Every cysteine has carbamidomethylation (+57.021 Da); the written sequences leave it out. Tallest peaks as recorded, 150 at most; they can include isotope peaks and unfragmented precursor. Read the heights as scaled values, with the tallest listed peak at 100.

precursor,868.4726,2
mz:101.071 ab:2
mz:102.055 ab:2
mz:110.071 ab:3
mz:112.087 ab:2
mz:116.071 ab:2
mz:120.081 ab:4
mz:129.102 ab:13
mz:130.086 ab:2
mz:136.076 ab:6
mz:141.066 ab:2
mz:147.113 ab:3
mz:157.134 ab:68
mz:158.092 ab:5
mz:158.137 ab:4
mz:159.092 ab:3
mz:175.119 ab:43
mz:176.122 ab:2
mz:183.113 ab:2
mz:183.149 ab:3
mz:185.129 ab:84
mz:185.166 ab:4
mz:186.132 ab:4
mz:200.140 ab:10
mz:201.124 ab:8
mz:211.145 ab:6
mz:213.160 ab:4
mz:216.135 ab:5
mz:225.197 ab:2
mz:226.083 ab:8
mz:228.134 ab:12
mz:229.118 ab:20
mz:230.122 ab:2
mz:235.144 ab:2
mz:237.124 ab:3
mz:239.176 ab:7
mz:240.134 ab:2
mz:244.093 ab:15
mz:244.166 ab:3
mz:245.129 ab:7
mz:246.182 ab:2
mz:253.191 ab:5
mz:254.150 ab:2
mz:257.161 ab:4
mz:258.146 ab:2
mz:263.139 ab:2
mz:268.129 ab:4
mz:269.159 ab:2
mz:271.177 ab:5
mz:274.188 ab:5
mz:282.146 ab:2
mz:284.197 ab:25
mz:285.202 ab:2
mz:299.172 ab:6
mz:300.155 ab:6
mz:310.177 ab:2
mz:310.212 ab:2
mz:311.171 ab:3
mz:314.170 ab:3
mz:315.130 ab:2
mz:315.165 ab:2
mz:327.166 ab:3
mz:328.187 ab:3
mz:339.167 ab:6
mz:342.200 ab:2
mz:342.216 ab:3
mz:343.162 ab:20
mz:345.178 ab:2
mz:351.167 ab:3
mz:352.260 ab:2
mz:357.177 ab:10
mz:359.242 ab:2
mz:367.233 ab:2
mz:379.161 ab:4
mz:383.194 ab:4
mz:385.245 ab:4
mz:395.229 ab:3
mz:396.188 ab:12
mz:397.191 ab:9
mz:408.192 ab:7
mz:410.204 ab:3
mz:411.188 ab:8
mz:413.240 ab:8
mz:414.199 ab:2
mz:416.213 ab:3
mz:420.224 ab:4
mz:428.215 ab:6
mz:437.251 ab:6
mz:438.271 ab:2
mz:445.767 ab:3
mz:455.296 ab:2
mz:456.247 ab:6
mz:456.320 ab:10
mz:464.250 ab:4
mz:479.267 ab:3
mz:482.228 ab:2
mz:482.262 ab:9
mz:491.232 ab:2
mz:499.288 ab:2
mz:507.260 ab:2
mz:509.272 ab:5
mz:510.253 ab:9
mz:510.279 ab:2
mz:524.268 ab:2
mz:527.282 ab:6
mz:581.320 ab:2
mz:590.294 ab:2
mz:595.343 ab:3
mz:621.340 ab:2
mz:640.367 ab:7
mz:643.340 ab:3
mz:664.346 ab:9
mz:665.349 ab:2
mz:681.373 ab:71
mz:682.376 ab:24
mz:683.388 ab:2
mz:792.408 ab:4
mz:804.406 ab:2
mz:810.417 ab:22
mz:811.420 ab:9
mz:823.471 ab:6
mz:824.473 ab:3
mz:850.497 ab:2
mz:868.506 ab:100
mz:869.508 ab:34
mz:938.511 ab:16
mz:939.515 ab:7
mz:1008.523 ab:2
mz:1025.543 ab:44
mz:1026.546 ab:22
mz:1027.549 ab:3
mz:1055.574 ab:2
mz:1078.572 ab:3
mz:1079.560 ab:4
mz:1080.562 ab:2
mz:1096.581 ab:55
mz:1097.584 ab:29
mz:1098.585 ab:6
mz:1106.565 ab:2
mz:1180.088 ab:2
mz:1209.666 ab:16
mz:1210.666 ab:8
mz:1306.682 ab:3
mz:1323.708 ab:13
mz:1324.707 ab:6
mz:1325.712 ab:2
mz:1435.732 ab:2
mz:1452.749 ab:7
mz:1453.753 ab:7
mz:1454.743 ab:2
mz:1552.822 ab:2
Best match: ALVENLASKEPFYVR (prob. 99%)
Modifications: none; Molecular formula: C80H126N20O23; Explained intensity: 71%; Bonds covered: 12 of 14; Taxon: Homo sapiens; Precursor neutral mass: 1734.931 Da; Stretches of unproven order: A1-L2, P11-F12
Peak labels:
- y1, 175.119
- y2, 274.188
- y3, 437.251
- y5, 681.373
- y6, 810.417
- y7, 938.511
- y8, 1025.543
- y9, 1096.581
- y10, 1209.666
- y11, 1323.708
- y12, 1452.749
- b2, 185.129
- b3, 284.197
- b4, 413.240
- b5, 527.282
- b6, 640.367
- b10, 1055.574
- y1-NH3, 158.092
- y2-NH3, 257.161
- y3-NH3, 420.224
- y5-NH3, 664.346
- y6-H2O, 792.408
- y8-NH3, 1008.523
- y9-H2O, 1078.572
- y9-NH3, 1079.560
- y11-NH3, 1306.682
- y12-NH3, 1435.732
- b4-H2O, 395.229
- b5-H2O, 509.272
- b5-NH3, 510.253
- a2, 157.134
- a4, 385.245
- a5, 499.288
- int. LV-CO, 185.166
- int. NL-CO, 200.140
- int. VE-CO, 201.124
- int. LV, 213.160
- int. SK, 216.135
- int. EN-H2O, 226.083
- int. NL, 228.134
- int. VE, 229.118
- int. YV-CO, 235.144
- int. KE-H2O, 240.134
- int. EN, 244.093
- int. PF, 245.129
- int. KE, 258.146
- int. YV, 263.139
- int. NLA, 299.172
- int. SKE-H2O, 327.166
- int. ENL-H2O, 339.167
- int. LVE, 342.200
- int. VEN, 343.162
- int. SKE, 345.178
- int. ENL, 357.177
- int. PFY, 408.192
- int. ASKE, 416.213
- int. ENLA, 428.215
- int. LVEN, 456.247
- int. PFYV, 507.260
- Imm-E, 102.055
- Imm-R-NH3, 112.087
- Imm-F, 120.081
- Imm-Y, 136.076
- a2 isotope, 158.137
- y1 isotope, 176.122
- b2 isotope, 186.132
- int. VE isotope, 230.122
- b3 isotope, 285.202
- b5-H2O isotope, 510.279
- y5-NH3 isotope, 665.349
- y5 isotope, 682.376
- y6 isotope, 811.420
- y7 isotope, 939.515
- y8 isotope, 1026.546
- y8 2nd isotope, 1027.549
- y9-NH3 isotope, 1080.562
- y9 isotope, 1097.584
- y9 2nd isotope, 1098.585
- y10 isotope, 1210.666
- y11 isotope, 1324.707
- y11 2nd isotope, 1325.712
- y12 isotope, 1453.753

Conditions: The sample under study is from Homo sapiens. Sample conditions: clinical group: histologically normal; time: adult; material: natural killer cells; extract: basic reversed-phase peptide fractionation; method: basic reversed-phase fractionation, LTQ Orbitrap Velos; fraction: 13. The method of fragmentation was HCD.